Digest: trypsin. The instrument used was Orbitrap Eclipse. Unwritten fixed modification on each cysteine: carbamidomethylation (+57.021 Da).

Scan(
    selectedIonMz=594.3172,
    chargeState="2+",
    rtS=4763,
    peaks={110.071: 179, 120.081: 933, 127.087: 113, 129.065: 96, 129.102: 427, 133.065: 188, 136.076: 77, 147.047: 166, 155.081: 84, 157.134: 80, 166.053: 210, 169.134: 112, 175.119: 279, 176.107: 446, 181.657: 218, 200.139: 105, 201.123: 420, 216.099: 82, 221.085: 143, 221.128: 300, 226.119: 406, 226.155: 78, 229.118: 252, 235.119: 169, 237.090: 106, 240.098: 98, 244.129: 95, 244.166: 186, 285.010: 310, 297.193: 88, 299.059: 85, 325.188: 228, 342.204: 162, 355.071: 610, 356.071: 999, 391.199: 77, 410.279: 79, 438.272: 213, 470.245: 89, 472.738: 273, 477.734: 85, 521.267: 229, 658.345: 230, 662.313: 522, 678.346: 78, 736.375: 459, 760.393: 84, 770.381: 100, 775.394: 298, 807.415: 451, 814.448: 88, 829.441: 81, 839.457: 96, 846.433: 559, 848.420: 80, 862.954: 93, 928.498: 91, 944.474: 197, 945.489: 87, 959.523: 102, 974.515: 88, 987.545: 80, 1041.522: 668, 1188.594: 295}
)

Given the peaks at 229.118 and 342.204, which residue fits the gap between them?
The residue matching the gap of 113.086 is leucine or isoleucine (L/I), residue mass 113.084.

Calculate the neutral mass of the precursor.
The neutral mass is 1186.620 Da, from (m/z − 1.00728) × 2.

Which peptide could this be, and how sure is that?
{"DLIALGVDSER": "99%"}

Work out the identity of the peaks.
y1 (175.119), y3 (391.199), y6 (662.313), y7 (775.394), y8 (846.433), y9 (959.523), b2 (229.118), b3 (342.204), a2 (201.123)

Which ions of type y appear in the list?
y1, y3, y6, y7, y8 and y9.

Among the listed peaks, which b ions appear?
b2 and b3.

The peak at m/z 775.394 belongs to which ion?
The ion y7 gives the peak at m/z 775.394; it corresponds to the last 7 residues (LGVDSER), charge 1+.